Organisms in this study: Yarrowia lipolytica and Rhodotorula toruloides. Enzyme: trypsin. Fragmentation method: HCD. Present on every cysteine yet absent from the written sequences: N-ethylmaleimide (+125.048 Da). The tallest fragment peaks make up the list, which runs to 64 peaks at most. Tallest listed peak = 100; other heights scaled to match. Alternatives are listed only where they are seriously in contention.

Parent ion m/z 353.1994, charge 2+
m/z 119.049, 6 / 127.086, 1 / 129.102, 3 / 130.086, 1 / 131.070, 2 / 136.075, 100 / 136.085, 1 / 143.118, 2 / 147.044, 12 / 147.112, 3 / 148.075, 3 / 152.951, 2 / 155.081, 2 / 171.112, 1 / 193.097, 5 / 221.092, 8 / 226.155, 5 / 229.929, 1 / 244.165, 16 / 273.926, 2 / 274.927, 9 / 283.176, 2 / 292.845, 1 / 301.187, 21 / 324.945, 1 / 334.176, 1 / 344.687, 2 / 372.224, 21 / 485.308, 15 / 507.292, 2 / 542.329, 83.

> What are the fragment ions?
147.112 -> y1+ +K | 244.165 -> y2+ +P | 301.187 -> y3+ +G | 372.224 -> y4+ +A | 485.308 -> y5+ +L | 542.329 -> y6+ +G | 221.092 -> b2+ +YG | 334.176 -> b3+ +L | 129.102 -> y1-H2O+ | 130.086 -> y1-NH3+ | 226.155 -> y2-H2O+ | 283.176 -> y3-H2O+ | 193.097 -> a2+ | 344.687 -> prec-NH3++ | 127.086 -> int(GP-CO) | 143.118 -> int(GL-CO) | 155.081 -> int(GP) | 171.112 -> int(GL) | 136.075 -> imm. Y

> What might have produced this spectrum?
YGLAGPK
Reliability: high

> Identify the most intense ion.
Peak at m/z 136.075, assigned imm. Y: the immonium ion of tyrosine.